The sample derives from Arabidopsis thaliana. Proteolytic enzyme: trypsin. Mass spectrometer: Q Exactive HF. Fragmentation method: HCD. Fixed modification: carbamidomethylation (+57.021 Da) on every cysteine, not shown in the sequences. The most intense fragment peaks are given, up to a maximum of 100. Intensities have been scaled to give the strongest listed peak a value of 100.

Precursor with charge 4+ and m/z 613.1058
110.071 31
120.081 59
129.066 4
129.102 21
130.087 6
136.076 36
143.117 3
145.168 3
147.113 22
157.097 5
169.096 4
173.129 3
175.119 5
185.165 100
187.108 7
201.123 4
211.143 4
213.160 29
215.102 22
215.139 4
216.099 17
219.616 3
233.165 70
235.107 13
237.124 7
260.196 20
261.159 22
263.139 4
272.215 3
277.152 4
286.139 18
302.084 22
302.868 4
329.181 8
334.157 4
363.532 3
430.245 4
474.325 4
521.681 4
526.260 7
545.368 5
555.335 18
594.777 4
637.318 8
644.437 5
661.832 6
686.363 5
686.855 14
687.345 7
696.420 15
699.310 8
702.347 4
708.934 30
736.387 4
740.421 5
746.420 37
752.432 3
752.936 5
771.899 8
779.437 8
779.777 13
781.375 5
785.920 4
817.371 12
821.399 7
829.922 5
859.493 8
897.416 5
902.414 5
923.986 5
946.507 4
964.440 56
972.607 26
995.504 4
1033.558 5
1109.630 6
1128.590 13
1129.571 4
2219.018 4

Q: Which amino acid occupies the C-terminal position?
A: Lysine, written K.

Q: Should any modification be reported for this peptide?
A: No.

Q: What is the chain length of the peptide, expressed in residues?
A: 23 residues.

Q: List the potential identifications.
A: {"LVVRPMYSSPPIHGASIVATILK": "confident, 99%"}

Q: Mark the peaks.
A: immonium H = 110.071, internal-GA = 129.066, y1-H2O = 129.102, y1-NH3 = 130.087, immonium Y = 136.076, y1 = 147.113, internal-SI-CO = 173.129, a2 = 185.165, internal-SI = 201.123, internal-PI = 211.143, b2 = 213.160, internal-TI = 215.139, internal-GAS = 216.099, y2 = 260.196, internal-GASI = 329.181, b7²⁺ = 430.245, y4 = 474.325, y5 = 545.368, y11²⁺ = 555.335, y6 = 644.437, b6 = 696.420, y14²⁺ = 708.934, y21³⁺ = 746.420, y22³⁺ = 779.437, y22³⁺ iso1 = 779.777, b7 = 859.493, b8 = 946.507, y10 = 972.607, b9 = 1033.558

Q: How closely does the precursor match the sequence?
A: Calculated m/z: 613.1054; error: +0.6 ppm.